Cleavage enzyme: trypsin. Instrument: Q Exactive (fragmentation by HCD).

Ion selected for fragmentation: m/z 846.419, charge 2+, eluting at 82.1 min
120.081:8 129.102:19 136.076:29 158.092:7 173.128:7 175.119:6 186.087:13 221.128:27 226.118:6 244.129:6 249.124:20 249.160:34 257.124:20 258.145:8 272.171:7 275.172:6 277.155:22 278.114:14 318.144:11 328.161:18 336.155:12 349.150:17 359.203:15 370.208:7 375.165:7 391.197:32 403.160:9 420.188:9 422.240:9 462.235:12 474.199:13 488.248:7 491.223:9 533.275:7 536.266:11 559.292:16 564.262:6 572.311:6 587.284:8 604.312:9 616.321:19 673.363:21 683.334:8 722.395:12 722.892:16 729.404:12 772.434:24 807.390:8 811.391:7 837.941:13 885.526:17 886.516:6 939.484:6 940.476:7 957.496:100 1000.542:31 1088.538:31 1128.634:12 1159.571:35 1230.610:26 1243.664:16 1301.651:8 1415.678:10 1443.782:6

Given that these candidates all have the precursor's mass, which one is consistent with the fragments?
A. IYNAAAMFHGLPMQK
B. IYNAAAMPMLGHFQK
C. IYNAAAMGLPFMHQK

B

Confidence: probable
Fragment assignments:
imm. F	120.081
y1-H2O	129.102
imm. Y	136.076
int(NA-CO)	158.092
int(NA)	186.087
a2	249.160
int(NAA)	257.124
y2-NH3	258.145
y2	275.172
b2	277.155
int(YN)	278.114
int(NAAA)	328.161
int(YNA)	349.150
b3	391.197
int(YNAA)	420.188
y3	422.240
b4	462.235
b5	533.275
y9-NH3 2+	536.266
y4	559.292
b6-NH3	587.284
b6	604.312
y5	616.321
int(PMLGHF)	683.334
y6	729.404
y8-NH3	940.476
y8	957.496
y9	1088.538
y10	1159.571
y11	1230.610
y12	1301.651
y13	1415.678